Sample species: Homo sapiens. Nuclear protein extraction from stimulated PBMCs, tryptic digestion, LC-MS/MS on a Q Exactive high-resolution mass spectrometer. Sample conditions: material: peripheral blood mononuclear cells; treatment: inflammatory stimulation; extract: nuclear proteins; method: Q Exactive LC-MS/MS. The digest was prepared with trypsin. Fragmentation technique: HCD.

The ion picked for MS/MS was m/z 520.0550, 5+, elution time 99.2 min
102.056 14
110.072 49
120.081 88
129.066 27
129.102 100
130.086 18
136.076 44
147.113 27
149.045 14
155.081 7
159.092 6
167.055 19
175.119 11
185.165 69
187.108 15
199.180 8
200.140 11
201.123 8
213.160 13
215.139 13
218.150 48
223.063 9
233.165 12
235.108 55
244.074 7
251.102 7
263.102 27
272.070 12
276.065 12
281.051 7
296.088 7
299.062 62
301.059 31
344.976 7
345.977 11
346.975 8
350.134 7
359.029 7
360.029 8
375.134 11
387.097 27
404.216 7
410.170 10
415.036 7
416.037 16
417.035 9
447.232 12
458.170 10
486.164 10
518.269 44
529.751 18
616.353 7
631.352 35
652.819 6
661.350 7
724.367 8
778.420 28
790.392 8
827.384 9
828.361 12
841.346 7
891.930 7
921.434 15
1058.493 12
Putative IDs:
  VIEC(+57.02)DVVKDYAFVHMEKEADAK [0.90]
Chemical formula: C114H178N28O37S2; Calculated monoisotopic mass: 2595.2349 Da; Intensity explained: 47%; Species: Homo sapiens; Observed mass: 2595.239 Da; Residues the ladder does not order: V1-I2, E3-K8, D9-A11, F12-V13, K17-E18, A19-D20
Identified fragments: 147.113 is y1, 218.150 is y2, 404.216 is y4, 661.350 is y6, 790.392 is y7, 921.434 is y8, 1058.493 is y9, 529.751 is y9^2, 652.819 is y11^2, 827.384 is y14^2, 213.160 is b2, 129.102 is y1-H2O, 130.086 is y1-NH3, 200.140 is y2-H2O, 201.123 is y2-NH3, 185.165 is a2, 350.134 is int DYA, 375.134 is int C(+57.02)DV, 102.056 is Imm-E, 110.072 is Imm-H, 120.081 is Imm-F, 136.076 is Imm-Y